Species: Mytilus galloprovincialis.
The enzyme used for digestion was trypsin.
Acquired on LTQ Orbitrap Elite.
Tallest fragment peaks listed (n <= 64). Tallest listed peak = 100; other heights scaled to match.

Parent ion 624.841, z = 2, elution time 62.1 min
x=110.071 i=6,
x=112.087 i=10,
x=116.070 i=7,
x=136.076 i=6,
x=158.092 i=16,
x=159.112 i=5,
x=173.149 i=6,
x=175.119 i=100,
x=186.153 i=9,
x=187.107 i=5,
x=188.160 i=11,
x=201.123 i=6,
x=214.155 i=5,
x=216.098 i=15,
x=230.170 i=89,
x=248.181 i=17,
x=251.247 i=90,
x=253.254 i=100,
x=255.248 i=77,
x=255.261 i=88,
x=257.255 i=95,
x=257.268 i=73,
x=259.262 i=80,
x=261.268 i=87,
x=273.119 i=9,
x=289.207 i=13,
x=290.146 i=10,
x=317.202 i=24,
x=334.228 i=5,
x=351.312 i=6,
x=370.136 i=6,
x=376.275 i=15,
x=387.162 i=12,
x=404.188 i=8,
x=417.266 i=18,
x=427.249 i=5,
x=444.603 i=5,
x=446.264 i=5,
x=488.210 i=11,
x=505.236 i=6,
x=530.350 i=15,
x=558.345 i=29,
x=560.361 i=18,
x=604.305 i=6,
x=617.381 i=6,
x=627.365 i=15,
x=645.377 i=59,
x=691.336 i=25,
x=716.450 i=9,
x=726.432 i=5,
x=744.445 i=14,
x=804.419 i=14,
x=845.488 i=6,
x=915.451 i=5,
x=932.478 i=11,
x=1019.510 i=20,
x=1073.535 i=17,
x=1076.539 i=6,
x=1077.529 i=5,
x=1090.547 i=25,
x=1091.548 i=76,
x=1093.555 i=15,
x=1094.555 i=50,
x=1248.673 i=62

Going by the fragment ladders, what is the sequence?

The precursor has m/z 624.841 and charge 2+, which gives a neutral mass of 1247.667 Da.

y series read C-terminus first; origin at water plus a proton (19.018):
y1 175.119: +156.101 = R
y2 290.146: +115.027 = D
y3 404.188: +114.042 = N
y4 505.236: +101.048 = T
y5 604.305: +99.069 = V
y6 691.336: +87.031 = S
y7 804.419: +113.083 = L/I
y8 932.478: +128.059 = Q
What is left from the last y ion to MH+: 316.20 = S with the terminal +229.16

b-ion ladder, read starting at the N-terminus, from a single proton (1.007):
b1 317.202: +316.195 = S with the terminal +229.16
b3 558.345: +241.143 = possibly L/I + Q (order not shown)
b4 645.377: +87.032 = S
b5 744.445: +99.068 = V
b6 845.488: +101.043 = T
From: last b ion; to: whole peptide (MH+ - H2O); difference: 385.18 = a gap, not read here

Sequence matched: [TMT6plex]-SQISVTNDR (theoretical mass 1247.667 Da). The ladders do not distinguish L from I.

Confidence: 0.99
Marked peaks: 175.119 -> y1+, 230.170 -> intact tag, 1248.673 -> prec+, 645.377 -> b4+, 558.345 -> b3+, 691.336 -> y6+, 317.202 -> b1+, 417.266 -> a2+, 158.092 -> y1-NH3+, 530.350 -> a3+, 627.365 -> b4-H2O+, 744.445 -> b5+, 804.419 -> y7+, 289.207 -> a1+, 387.162 -> y3-NH3+, 932.478 -> y8+, 488.210 -> y4-NH3+, 290.146 -> y2+, 112.087 -> imm R-NH3, 273.119 -> y2-NH3+, 716.450 -> a5+, 404.188 -> y3+, 505.236 -> y4+, 604.305 -> y5+, 845.488 -> b6+, 617.381 -> a4+, 427.249 -> b2-H2O+, 915.451 -> y8-NH3+, 726.432 -> b5-H2O+